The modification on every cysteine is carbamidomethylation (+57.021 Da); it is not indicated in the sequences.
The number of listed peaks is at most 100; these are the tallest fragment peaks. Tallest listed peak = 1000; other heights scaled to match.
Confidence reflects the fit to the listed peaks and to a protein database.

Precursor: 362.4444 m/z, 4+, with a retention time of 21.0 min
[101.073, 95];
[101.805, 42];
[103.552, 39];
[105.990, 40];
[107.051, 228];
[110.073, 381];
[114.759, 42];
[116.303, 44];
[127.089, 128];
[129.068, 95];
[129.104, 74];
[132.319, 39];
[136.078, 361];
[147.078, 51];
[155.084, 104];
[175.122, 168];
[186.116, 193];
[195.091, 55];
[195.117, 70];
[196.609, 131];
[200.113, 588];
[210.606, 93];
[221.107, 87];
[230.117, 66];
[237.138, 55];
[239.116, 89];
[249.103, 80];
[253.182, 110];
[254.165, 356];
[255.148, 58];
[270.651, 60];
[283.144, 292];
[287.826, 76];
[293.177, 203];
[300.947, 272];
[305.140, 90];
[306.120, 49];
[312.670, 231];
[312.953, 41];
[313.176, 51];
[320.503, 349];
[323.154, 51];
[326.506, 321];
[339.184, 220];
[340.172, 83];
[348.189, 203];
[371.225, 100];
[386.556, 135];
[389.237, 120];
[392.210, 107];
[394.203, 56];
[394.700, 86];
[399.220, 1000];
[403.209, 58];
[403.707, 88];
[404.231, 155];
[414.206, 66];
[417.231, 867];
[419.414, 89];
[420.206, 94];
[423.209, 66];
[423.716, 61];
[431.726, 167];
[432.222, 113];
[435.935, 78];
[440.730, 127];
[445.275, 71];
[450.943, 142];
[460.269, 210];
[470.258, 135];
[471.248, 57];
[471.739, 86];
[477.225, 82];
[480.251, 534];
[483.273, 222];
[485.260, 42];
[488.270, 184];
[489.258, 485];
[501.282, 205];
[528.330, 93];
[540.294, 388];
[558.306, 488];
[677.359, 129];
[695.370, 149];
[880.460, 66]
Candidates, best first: no reliable match
Neutral mass: 1445.748 Da

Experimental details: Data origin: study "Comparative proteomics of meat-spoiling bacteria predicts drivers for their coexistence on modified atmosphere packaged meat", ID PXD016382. Recorded for this sample: material: bacterial cells; medium: meat simulation medium; time: exponential growth phase. Enzyme: trypsin. The measurements used Q Exactive HF-X as the mass spectrometer and HCD for fragmentation.